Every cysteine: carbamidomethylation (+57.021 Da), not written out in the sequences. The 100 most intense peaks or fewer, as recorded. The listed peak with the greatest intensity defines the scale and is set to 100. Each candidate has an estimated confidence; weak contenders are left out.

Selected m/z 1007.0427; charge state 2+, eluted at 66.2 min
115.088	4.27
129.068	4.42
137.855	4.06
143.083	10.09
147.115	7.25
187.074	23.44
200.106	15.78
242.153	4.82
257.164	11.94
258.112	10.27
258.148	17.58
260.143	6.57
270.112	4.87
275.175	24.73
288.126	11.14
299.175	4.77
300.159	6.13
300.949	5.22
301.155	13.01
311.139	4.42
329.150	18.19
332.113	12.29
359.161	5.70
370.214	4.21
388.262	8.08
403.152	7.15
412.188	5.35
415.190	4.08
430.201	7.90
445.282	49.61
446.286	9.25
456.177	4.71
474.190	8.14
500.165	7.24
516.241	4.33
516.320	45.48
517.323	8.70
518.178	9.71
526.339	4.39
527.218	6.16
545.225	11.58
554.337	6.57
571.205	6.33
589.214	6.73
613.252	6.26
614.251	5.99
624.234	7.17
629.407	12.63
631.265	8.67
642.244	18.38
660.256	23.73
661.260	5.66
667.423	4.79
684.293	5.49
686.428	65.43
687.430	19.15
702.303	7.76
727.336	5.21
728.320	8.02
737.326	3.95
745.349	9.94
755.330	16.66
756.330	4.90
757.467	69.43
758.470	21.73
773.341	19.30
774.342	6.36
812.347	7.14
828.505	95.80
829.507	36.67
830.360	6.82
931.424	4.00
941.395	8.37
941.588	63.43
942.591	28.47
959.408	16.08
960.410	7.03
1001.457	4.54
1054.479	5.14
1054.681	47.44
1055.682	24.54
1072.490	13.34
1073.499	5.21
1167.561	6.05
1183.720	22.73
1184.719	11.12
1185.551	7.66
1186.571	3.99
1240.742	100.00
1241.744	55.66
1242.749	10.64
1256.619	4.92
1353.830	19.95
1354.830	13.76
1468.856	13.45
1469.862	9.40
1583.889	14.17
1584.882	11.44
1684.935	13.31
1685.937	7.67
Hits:
* AAGETDDLGELLAAGLAGIQK: 99%
Mods: none | Calculated monoisotopic mass: 2012.0426 Da | Share of listed intensity explained: 89% | Bonds covered: 19 of 20 | Protein: phosphoenolpyruvate--glycerone phosphotransferase (dhaL, A0A2R8A430) | Residues: 92-112
Peak assignments: y1 (147.115), y2 (275.175), y3 (388.262), y4 (445.282), y5 (516.320), y6 (629.407), y7 (686.428), y8 (757.467), y9 (828.505), y10 (941.588), y11 (1054.681), y12 (1183.720), y13 (1240.742), y14 (1353.830), y15 (1468.856), y16 (1583.889), y17 (1684.935), b2 (143.083), b3 (200.106), b4 (329.150), b5 (430.201), b6 (545.225), b7 (660.256), b8 (773.341), b9 (830.360), b10 (959.408), b11 (1072.490), b13 (1256.619), y2-H2O (257.164), y2-NH3 (258.148), b4-H2O (311.139), b5-H2O (412.188), b6-H2O (527.218), b7-H2O (642.244), b8-H2O (755.330), b9-H2O (812.347), b10-H2O (941.395), b11-H2O (1054.479), b12-H2O (1167.561), a2 (115.088), a4 (301.155), a8 (745.349), AG internal (129.068), GE internal (187.074), IQ internal (242.153), AGE internal (258.112), GIQ internal (299.175), LGE internal (300.159), TDD internal (332.113), AGET internal (359.161), AGIQ internal (370.214), GETD internal (403.152), DLGE internal (415.190), y4 13C (446.286), y5 13C (517.323), b7 13C (661.260), y7 13C (687.430), b8-H2O 13C (756.330), y8 13C (758.470), b8 13C (774.342), y9 13C (829.507), y10 13C (942.591), b10 13C (960.410), y11 13C (1055.682), b11 13C (1073.499), y12 13C (1184.719), y13 13C (1241.744), y13 13C2 (1242.749), y14 13C (1354.830), y15 13C (1469.862), y16 13C (1584.882), y17 13C (1685.937)

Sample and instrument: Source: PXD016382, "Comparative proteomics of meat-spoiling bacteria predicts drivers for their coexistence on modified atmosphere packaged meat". Conditions of this sample: material: bacterial cells; medium: meat simulation medium; time: exponential growth phase. Digest: trypsin. The fragmentation method was HCD, and the measurements were made on Q Exactive HF-X.